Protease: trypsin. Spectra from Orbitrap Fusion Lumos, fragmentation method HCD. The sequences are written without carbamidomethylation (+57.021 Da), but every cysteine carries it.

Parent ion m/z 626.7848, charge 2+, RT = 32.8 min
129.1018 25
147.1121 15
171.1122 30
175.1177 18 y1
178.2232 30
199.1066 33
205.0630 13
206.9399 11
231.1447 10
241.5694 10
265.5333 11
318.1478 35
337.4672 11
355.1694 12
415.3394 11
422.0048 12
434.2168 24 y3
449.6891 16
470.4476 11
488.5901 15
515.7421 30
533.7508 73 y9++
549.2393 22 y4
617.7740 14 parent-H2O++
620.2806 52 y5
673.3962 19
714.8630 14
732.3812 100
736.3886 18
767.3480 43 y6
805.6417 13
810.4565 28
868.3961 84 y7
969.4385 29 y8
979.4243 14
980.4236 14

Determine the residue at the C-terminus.
Arginine, symbol R.

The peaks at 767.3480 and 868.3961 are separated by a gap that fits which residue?
The observed gap, 101.0481, agrees with the residue mass of threonine (T), 101.0477.

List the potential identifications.
#1 ADPTTFADQMR	near certain

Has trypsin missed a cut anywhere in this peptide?
None were missed.

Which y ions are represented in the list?
y1, y3, y4, y5, y6, y7, y8 and y9.